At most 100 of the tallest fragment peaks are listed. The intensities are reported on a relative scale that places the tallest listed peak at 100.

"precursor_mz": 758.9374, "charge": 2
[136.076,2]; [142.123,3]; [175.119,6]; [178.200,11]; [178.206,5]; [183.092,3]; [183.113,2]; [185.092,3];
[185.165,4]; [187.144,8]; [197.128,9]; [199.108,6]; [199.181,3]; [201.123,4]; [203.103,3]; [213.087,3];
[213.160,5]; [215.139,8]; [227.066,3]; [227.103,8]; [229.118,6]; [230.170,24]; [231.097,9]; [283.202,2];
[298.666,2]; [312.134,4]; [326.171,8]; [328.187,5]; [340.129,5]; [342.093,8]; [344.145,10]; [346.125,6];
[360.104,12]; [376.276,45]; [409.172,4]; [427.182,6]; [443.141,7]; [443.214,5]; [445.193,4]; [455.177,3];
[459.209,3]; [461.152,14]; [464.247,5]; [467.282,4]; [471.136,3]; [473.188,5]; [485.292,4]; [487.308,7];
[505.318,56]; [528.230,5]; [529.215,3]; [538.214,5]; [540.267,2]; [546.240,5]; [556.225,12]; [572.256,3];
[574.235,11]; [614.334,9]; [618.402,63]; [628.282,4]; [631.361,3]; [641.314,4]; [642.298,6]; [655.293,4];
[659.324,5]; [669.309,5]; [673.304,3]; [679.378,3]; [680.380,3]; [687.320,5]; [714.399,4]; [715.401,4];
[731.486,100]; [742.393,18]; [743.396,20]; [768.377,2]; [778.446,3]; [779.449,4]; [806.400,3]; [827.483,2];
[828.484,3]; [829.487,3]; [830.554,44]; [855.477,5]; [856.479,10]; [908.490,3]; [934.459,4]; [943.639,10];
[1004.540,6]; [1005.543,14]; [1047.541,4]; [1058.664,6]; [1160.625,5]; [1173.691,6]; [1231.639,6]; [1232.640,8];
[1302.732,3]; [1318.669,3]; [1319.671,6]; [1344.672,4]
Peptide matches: {"LTEDDLVLLEK(+229.16)": "confident"}
PTMs: a TMT 6/10/11-plex tag on K11 | Intensity explained: 64% | Cleavages seen: 9 of 10 | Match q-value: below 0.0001 | Protein match: Phospholipase A-2-activating protein (Plaa, P27612) | Neutral mass: 1515.860 Da | Residues the ladder does not order: L1-T2
Peak labels: 185.165 -> LV-CO internal; 187.144 -> a2; 197.128 -> b2-H2O; 201.123 -> DL-CO internal; 203.103 -> TE-CO internal; 213.087 -> TE-H2O internal; 213.160 -> LV internal; 215.139 -> b2; 229.118 -> DL internal; 230.170 -> whole tag; 231.097 -> TE internal; 326.171 -> b3-H2O; 328.187 -> DLV internal; 342.093 -> EDD-H2O internal; 344.145 -> DDL internal; 346.125 -> TED internal; 360.104 -> EDD internal; 376.276 -> y1; 443.214 -> DDLV internal; 459.209 -> b4; 461.152 -> TEDD internal; 473.188 -> EDDL internal; 487.308 -> y2-H2O; 505.318 -> y2; 546.240 -> a5; 556.225 -> b5-H2O; 574.235 -> b5; 618.402 -> y3; 659.324 -> a6; 669.309 -> b6-H2O; 687.320 -> b6; 731.486 -> y4; 768.377 -> b7-H2O; 830.554 -> y5; 943.639 -> y6; 1058.664 -> y7; 1173.691 -> y8; 1302.732 -> y9

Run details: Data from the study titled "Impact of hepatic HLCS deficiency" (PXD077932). Source species: Mus musculus. Recorded for this sample: run type: fraction series; material: liver; genotype: Hlcs floxed; time: 24 h fasted; tmt mix: eGFP-injected control and iCre-injected Hlcs liver knockout; fraction: 20. Enzyme: trypsin. Instrument and fragmentation method: Orbitrap Fusion Lumos, HCD.